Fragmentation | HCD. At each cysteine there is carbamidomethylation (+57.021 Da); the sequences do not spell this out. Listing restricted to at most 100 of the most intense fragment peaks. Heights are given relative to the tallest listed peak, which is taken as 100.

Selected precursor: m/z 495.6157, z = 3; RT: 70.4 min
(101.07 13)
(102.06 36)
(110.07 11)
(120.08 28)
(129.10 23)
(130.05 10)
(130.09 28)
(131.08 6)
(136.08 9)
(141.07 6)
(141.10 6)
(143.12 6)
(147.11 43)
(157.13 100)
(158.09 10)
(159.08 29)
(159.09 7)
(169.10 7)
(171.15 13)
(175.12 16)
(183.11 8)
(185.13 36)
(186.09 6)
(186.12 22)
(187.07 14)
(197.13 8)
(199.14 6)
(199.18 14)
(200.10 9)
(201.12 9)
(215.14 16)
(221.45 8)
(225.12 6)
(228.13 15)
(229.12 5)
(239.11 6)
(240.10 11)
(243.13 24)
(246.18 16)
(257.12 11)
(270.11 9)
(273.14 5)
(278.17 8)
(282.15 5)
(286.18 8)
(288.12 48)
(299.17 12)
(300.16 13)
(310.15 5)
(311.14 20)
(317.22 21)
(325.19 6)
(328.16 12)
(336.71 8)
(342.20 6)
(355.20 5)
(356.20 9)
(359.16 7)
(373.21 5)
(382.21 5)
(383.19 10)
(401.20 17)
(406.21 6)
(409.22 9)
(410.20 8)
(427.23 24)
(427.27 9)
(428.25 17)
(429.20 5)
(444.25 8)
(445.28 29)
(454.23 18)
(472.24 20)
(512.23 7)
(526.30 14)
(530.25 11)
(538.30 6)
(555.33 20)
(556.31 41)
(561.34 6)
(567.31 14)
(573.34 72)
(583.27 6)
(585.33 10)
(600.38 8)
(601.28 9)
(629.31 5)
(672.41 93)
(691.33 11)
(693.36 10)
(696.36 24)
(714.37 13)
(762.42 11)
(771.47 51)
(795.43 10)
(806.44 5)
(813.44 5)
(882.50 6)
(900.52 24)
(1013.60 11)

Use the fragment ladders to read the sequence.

A precursor at m/z 495.6157 with charge 3+ means a neutral mass of 1483.825 Da.

Reading the y ions from the C-terminus, with water plus a proton (19.018) as the start:
y1 147.11: +128.09 = K
y2 246.18: +99.07 = V
y3 317.22: +71.04 = A
y4 445.28: +128.06 = Q
y5 573.34: +128.06 = Q
y6 672.41: +99.07 = V
y7 771.47: +99.06 = V
y8 900.52: +129.05 = E
y9 1013.60: +113.08 = L/I
The whole peptide (MH+) lies 471.23 above the last y ion, matching unidentified residues

b series | from N-terminus | start H+ (1.007):
b2 185.13: +184.12 = a mass that would fit A + L/I
b3 286.18: +101.05 = T
b? 472.24: +186.06 = a mass that would fit W, or A + D, or E + G
b? 585.33: +113.09 = L/I
b? 714.37: +129.04 = E
b? 813.44: +99.07 = V

So far the sequence reads <184.12>T<186.06>LEVVQQAVK, with masses in place of the unread parts. L stands for leucine or isoleucine, which have the same mass.

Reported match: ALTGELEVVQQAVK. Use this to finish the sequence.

184.12 Da is AL, whose residues add up to 184.121.
186.06 Da is GE, whose residues add up to 186.064.
The peptide's calculated mass is 1483.825 Da.

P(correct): 0.99
Identified fragments: 147.11 [y1]; 246.18 [y2]; 317.22 [y3]; 445.28 [y4]; 573.34 [y5]; 672.41 [y6]; 336.71 [y6 2+]; 771.47 [y7]; 900.52 [y8]; 1013.60 [y9]; 185.13 [b2]; 286.18 [b3]; 472.24 [b5]; 585.33 [b6]; 714.37 [b7]; 813.44 [b8]; 129.10 [y1-H2O]; 130.09 [y1-NH3]; 427.27 [y4-H2O]; 428.25 [y4-NH3]; 556.31 [y5-NH3]; 882.50 [y8-H2O]; 325.19 [b4-H2O]; 454.23 [b5-H2O]; 567.31 [b6-H2O]; 696.36 [b7-H2O]; 795.43 [b8-H2O]; 157.13 [a2]; 444.25 [a5]; 131.08 [TG-CO internal]; 141.07 [TG-H2O internal]; 159.08 [TG internal]; 171.15 [VV-CO internal]; 187.07 [GE internal]; 197.13 [LT-H2O internal]; 199.14 [VV internal]; 200.10 [QA internal]; 201.12 [EV-CO internal]; 215.14 [LT internal]; 225.12 [EL-H2O internal]; 228.13 [VQ internal]; 229.12 [EV internal]; 243.13 [EL internal]; 257.12 [QQ internal]; 270.11 [TGE-H2O internal]; 282.15 [GEL-H2O internal]; 288.12 [TGE internal]; 299.17 [QAV internal]; 300.16 [GEL internal]; 328.16 [QQA internal]; 342.20 [LEV internal]; 356.20 [VQQ internal]; 401.20 [LTGE internal]; 427.23 [VQQA internal]; 429.20 [GELE internal]; 101.07 [imm(Q)]; 102.06 [imm(E)]